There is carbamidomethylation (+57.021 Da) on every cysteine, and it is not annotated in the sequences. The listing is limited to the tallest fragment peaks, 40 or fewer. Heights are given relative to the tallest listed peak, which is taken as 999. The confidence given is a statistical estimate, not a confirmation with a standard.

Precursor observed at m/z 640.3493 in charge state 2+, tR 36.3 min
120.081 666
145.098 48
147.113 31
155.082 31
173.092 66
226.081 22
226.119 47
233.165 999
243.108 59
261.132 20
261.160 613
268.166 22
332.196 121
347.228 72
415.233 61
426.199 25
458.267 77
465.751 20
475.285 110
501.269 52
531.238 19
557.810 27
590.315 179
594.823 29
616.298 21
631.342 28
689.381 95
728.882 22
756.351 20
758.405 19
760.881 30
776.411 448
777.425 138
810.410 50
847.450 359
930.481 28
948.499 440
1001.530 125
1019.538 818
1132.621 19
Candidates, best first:
1. FLATASVDQTVK - very high
Modified residues: none | Calculated monoisotopic mass: 1278.6820 Da | Precursor mass error: +1.6 ppm | Backbone bonds with an ion: 10 of 11 | Observed mass: 1278.684 Da
Assignments: [(120.081, "immonium F"), (145.098, "internal AT-CO"), (147.113, "y1+"), (155.082, "internal AT-H2O"), (173.092, "internal AT"), (233.165, "a2+"), (261.160, "b2+"), (332.196, "b3+"), (347.228, "y3+"), (415.233, "b4-H2O+"), (458.267, "y4-NH3+"), (465.751, "y9-H2O++"), (475.285, "y4+"), (501.269, "y10-H2O++"), (557.810, "y11-H2O++"), (590.315, "y5+"), (631.342, "prec-H2O++"), (689.381, "y6+"), (758.405, "y7-H2O+"), (776.411, "y7+"), (847.450, "y8+"), (930.481, "y9-H2O+"), (948.499, "y9+"), (1001.530, "y10-H2O+"), (1019.538, "y10+"), (1132.621, "y11+")]

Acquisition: The sample is from Homo sapiens. Spectra were acquired by HCD fragmentation.